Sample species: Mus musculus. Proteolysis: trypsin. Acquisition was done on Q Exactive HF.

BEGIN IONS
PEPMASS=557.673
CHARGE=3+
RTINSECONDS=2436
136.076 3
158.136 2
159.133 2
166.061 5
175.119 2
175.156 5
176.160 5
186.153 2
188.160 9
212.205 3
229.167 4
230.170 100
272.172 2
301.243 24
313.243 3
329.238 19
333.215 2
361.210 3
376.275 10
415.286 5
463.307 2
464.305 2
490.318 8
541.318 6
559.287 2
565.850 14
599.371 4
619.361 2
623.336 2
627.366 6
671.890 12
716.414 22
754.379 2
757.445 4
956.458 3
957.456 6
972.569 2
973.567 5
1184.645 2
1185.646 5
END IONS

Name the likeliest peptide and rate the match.
(tmt)-VPDGK(tmt)PENK(tmt) (prob. 0.99)

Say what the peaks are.
| m/z | ion |
|---|---|
| 230.170 | intact tag |
| 301.243 | a(1) |
| 716.414 | y(4) |
| 329.238 | b(1) |
| 565.850 | y(6)++ |
| 671.890 | y(8)++ |
| 376.275 | y(1) |
| 490.318 | y(2) |
| 541.318 | b(3) |
| 627.366 | int(PDGK(tmt)) |
| 619.361 | y(3) |

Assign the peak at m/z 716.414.
The peak at m/z 716.414 is the ion y(4), which here means the last 4 residues (PENK), charge 1+.